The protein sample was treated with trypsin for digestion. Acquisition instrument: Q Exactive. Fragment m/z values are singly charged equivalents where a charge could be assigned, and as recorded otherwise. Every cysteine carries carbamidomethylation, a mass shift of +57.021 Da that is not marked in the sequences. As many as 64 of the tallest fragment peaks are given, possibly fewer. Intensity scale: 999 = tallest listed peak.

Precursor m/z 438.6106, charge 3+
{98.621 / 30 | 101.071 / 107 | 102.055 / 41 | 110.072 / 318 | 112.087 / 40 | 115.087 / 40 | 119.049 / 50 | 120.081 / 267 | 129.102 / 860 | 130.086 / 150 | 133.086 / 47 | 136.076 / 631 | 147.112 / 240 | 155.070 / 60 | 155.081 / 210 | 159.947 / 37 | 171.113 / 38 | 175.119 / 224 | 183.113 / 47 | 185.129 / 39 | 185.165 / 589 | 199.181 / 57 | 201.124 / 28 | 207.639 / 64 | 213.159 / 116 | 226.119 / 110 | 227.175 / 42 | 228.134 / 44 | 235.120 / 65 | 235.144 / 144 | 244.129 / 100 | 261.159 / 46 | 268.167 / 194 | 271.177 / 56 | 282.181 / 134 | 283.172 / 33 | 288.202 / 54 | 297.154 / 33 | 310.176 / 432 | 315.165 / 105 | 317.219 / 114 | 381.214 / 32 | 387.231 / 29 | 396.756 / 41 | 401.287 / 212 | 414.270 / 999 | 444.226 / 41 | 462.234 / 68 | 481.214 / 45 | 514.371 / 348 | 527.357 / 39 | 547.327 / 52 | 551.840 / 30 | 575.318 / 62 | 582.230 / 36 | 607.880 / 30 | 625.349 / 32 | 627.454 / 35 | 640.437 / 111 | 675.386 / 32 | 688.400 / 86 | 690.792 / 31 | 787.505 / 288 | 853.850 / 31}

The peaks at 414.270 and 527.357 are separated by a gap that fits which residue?
Measured gap 113.087 versus residue mass 113.084: a match to leucine or isoleucine (L/I).

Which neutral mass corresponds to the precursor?
1312.810 Da, found by subtracting 1.00728 from the m/z and multiplying the difference by 3.

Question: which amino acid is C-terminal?
Lysine (K)

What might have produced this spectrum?
VLADKFIIPGLK
Certainty: almost certain
Lower-ranked matches: none

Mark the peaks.
414.270 -> y4 | 129.102 -> y1-H2O | 185.165 -> a2 | 787.505 -> y7 | 120.081 -> imm(F) | 147.112 -> y1 | 268.167 -> int. IPG | 130.086 -> y1-NH3 | 213.159 -> b2 | 317.219 -> y3 | 640.437 -> y6 | 315.165 -> int. ADK | 462.234 -> int. ADKF | 207.639 -> y4 2+ | 527.357 -> y5 | 381.214 -> b4-H2O | 607.880 -> y11 2+

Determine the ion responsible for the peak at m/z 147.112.
The peak at m/z 147.112 belongs to y1, i.e. the last residue (K), charge 1+.

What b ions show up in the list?
b2.

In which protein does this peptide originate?
Apolipoprotein B-100 (APOB, P04114), residues 3725 to 3736.